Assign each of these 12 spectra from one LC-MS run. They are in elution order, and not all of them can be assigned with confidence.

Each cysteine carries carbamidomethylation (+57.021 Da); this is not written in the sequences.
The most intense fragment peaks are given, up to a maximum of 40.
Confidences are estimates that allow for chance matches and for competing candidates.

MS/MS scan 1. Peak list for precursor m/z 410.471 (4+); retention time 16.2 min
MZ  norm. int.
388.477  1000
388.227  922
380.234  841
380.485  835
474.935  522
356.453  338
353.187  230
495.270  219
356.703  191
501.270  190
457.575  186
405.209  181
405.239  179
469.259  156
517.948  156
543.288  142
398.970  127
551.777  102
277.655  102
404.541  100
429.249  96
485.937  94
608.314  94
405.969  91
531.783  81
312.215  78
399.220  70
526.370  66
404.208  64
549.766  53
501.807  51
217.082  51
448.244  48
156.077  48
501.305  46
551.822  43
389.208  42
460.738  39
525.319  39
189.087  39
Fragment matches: 156.077: y1; 189.087: a2; 217.082: b2; 277.655: y4(2+); 356.453: y12(4+); 356.703: y12(4+) M+1; 399.220: y10(3+); 405.969: precursor-18(4+); 457.575: b12(3+); 474.935: y12(3+); 495.270: b13(3+); 517.948: y13(3+); 543.288: b10(2+)
Sequence: SEARGIVRTDRELH (prob. 0.80)

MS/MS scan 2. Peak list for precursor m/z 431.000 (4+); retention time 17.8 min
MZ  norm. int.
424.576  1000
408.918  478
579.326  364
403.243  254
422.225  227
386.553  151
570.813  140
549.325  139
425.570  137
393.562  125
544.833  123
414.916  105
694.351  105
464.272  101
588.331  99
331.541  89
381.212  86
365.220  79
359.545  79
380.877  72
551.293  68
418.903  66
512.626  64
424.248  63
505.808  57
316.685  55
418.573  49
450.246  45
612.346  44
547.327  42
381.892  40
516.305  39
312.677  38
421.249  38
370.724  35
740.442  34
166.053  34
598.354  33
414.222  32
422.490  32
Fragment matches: none
Sequence: no peptide assigned

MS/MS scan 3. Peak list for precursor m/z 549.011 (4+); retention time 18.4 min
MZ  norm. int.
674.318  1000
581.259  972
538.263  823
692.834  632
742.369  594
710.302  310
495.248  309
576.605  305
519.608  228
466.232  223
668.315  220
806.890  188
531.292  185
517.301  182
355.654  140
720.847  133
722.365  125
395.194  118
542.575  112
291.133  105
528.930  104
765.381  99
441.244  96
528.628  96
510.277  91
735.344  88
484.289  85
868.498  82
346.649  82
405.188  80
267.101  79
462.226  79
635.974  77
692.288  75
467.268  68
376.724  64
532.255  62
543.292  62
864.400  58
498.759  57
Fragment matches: 267.101: y2; 291.133: y5(2+); 346.649: y6-18(2+); 355.654: y6(2+); 395.194: y3; 405.188: y7(2+); 462.226: b14(3+); 466.232: y4; 495.248: b15(3+); 538.263: b16(3+); 576.605: b17(3+); 581.259: y5; 635.974: y18(3+); 674.318: y19(3+); 692.288: y6-18; 692.834: b14(2+); 710.302: y6; 722.365: y13-18(2+); 742.369: b15(2+); 806.890: b16(2+); 864.400: b17(2+)
Sequence: TADAAAACKRPAAEVEDAKTM[+15.9949] (prob. 0.90)
Calculated monoisotopic mass: 2192.0202 Da | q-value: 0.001 | Organism: Chlamydomonas reinhardtii | Termini: one end was not made by the enzyme

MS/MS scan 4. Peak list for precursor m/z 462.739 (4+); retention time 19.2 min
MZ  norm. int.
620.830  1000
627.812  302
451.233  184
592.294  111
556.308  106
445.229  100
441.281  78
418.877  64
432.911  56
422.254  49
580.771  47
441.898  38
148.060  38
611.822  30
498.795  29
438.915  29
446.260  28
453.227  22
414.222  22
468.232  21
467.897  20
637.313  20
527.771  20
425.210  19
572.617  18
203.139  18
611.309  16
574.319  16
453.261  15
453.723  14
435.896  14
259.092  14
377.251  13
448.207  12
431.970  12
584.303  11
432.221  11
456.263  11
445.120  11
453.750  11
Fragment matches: 425.210: b11(3+); 446.260: y4; 467.897: b12(3+); 468.232: b12(3+) M+1; 556.308: y5-18; 572.617: b15(3+); 574.319: y5; 580.771: b10(2+); 637.313: b11(2+)
Sequence: AERQAKM[+15.9949]EAELQGKEL selected as M+1 (prob. 0.85)
Calculated monoisotopic mass: 1845.9255 Da | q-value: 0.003 | Organism: Chlamydomonas reinhardtii

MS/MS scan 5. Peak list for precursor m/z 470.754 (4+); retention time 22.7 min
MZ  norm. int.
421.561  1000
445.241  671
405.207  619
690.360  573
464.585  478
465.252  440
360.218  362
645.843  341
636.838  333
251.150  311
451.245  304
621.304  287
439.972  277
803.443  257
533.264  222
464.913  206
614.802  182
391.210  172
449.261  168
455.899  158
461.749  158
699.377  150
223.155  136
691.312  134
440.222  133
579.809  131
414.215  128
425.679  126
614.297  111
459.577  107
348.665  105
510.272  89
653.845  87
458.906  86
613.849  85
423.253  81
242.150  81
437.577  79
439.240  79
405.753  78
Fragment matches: none
Sequence: not identified

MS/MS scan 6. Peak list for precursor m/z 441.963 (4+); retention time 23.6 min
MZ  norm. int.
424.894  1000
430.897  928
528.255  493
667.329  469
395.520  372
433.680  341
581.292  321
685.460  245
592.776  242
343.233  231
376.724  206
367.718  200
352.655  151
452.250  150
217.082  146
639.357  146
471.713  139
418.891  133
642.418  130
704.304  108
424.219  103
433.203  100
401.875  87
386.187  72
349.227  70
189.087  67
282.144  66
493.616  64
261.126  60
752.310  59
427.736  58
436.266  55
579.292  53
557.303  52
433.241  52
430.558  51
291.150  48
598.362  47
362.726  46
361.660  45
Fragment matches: 282.144: y5-18(2+); 291.150: y5(2+); 395.520: b10(3+); 452.250: y4; 471.713: b8(2+); 528.255: b9(2+); 581.292: y5; 592.776: b10(2+)
Sequence: ACRRPDADLEEAKAY (prob. 0.90)
Calculated monoisotopic mass: 1763.8261 Da | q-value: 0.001 | Organism: Chlamydomonas reinhardtii | Termini: one end was not made by the enzyme

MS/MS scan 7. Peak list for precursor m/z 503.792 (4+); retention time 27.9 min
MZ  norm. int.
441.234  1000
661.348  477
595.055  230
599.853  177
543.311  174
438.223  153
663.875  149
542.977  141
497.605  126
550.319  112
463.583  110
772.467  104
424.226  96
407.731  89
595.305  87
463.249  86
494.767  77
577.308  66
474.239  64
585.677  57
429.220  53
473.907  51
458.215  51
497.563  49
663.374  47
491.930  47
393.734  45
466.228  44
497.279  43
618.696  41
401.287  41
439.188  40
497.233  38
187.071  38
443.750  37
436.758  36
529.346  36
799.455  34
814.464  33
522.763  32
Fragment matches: 407.731: b8(2+); 542.977: y17(3+); 543.311: y17(3+) M+1; 550.319: y12(2+); 585.677: y18(3+); 599.853: y13(2+); 618.696: y19(3+)
Sequence: SAVKPPPHVSARGVAAAVAAR (prob. 0.70)

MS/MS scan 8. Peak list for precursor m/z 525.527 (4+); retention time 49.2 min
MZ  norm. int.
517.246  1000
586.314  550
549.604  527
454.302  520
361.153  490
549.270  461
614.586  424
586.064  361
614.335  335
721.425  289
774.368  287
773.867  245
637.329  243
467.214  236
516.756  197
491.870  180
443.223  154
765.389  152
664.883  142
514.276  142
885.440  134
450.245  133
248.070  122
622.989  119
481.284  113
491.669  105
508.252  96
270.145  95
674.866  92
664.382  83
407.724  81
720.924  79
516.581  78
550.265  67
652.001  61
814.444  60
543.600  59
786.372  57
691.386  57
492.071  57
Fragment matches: 454.302: y4; 549.270: b15(3+); 549.604: b15(3+) M+1; 773.867: b14(2+); 774.368: b14(2+) M+1
Sequence: QAEGKAPRFYPADDVPKPL (prob. 0.45)

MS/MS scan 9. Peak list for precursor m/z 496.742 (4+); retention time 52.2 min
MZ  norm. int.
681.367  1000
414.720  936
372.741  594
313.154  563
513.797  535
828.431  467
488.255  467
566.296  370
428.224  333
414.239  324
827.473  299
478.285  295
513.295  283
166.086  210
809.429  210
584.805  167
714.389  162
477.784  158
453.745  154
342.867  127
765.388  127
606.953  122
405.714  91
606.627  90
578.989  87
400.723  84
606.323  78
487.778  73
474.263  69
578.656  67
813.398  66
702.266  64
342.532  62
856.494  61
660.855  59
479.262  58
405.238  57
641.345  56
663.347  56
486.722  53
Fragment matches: 166.086: y1; 584.805: y10(2+); 606.627: b15(3+); 702.266: b5
Sequence: HCFQEIVKNEGM[+15.9949]KSLF selected as M+1 (prob. 0.45)

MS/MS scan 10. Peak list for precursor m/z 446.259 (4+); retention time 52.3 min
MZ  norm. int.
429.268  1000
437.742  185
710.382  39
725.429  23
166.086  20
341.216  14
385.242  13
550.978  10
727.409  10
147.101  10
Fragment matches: none
Sequence: no reliable match

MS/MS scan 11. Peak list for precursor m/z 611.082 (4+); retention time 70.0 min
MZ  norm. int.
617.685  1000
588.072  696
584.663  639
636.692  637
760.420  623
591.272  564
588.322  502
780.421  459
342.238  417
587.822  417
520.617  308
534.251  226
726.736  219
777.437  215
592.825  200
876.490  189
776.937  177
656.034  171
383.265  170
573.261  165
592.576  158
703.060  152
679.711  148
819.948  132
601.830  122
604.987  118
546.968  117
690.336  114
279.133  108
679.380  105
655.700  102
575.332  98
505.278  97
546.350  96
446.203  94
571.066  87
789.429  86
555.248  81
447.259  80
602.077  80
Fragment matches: 534.251: y7; 546.968: b14(3+); 573.261: y8-18; 584.663: b15(3+); 591.272: y8; 617.685: b16(3+); 636.692: b17(3+); 655.700: b18(3+); 656.034: b18(3+) M+1; 679.380: b19(3+); 679.711: b19(3+) M+1; 690.336: y9; 703.060: b20(3+); 726.736: b21(3+); 760.420: b22(3+); 789.429: b23(3+); 819.948: b14(2+); 876.490: b15(2+)
Sequence: NKQRQAKITQELAEIVGGAAATSG (prob. 0.90)
Calculated monoisotopic mass: 2440.3034 Da | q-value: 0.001 | Organism: Chlamydomonas reinhardtii

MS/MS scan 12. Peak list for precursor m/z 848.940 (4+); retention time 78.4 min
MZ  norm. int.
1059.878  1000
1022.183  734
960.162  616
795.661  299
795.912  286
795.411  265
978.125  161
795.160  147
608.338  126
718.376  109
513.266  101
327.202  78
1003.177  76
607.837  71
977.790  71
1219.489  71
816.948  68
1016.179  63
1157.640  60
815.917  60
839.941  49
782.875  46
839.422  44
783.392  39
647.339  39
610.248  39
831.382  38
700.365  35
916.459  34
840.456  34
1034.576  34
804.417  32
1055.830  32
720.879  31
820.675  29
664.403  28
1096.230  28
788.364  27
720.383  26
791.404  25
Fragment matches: 327.202: b3; 513.266: b5; 795.160: y29(4+); 795.411: y29(4+) M+1; 795.661: y29(4+) M+2; 795.912: y29(4+) M+3; 840.456: y15(2+); 960.162: y26(3+); 1003.177: y27(3+); 1022.183: y28(3+); 1059.878: y29(3+)
Sequence: NVLGEPVDNM[+15.9949]GNVKVEETLPIHRTAPAFVDL selected as M+2 (prob. 0.60)

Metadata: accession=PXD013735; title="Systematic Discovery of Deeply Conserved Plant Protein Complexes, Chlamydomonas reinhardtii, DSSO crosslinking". In terms of species, the sample is from Chlamydomonas reinhardtii. Co-fractionation and crosslinking mass spectrometry to discover conserved protein complexes in Chlamydomonas reinhardtii. A native cell extract was separated by size exclusion chromatography. Each fraction was crosslinked with DSSO and digested with trypsin or chymotrypsin, and each digest was run twice. Native lysate fractionated on BioSep SEC-s-4000; fractions crosslinked with 0.5 mM DSSO for 1 h, ultrafiltered, reduced/alkylated, digested with trypsin or chymotrypsin, C18 desalted; Orbitrap Fusion Lumos, 135 min data-dependent MS2 (CID) and MS3 (HCD) crosslink method. Experimental condition: run type: fraction series; strain: UTEX 90; material: whole-cell native extract; treatment: DSSO crosslinking (0.5 mM, 1 hour); extract: size exclusion chromatography fraction of native extract; fraction: SEC fraction 10. The sample was digested using chymotrypsin. Recorded with CID fragmentation (instrument: Orbitrap Fusion Lumos).